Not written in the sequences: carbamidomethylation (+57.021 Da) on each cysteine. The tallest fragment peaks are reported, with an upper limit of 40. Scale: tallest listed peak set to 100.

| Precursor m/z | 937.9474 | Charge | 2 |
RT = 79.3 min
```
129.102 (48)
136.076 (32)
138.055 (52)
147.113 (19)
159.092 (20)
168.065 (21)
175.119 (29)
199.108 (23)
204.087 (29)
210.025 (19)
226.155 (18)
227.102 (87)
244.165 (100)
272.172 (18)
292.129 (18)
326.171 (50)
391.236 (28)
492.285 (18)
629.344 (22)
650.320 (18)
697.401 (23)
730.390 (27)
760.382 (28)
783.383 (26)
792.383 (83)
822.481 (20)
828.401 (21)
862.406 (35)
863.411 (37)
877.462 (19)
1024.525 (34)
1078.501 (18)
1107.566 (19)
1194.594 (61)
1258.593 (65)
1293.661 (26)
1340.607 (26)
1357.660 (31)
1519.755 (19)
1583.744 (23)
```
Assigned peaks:
m/z 147.113: y1
m/z 244.165: y2
m/z 391.236: y3
m/z 492.285: y4
m/z 629.344: y5
m/z 730.390: y6
m/z 877.462: y7
m/z 1024.525: y8
m/z 1258.593: y10
m/z 1357.660: y11
m/z 1583.744: y13
m/z 792.383: y13(2+)
m/z 292.129: b3
m/z 129.102: y1-H2O
m/z 226.155: y2-H2O
m/z 1107.566: y9-CH4SO
m/z 1194.594: y10-CH4SO
m/z 1293.661: y11-CH4SO
m/z 1519.755: y13-CH4SO
m/z 760.382: y13-CH4SO(2+)
m/z 783.383: y13-H2O(2+)
m/z 326.171: internal PQ(deam)V
Sequences that fit: {"SGFPQ(deam)VSM(ox)FFTHTFPK": 0.95}
Modifications: deamidation on Q5 and oxidation on M8 | Precursor error: +5.0 ppm | Bond coverage: 11 of 15 | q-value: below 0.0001 | Source protein: Histidine-rich glycoprotein (HRG, P04196) | Measured neutral mass: 1873.880 Da

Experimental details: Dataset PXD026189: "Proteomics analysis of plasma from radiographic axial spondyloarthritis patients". Species: Homo sapiens. Sample details: material: depleted plasma; treatment: adalimumab; clinical group: axial spondyloarthritis, non-responder. Digestion enzyme: trypsin. Tandem mass spectra were obtained on Q Exactive HF.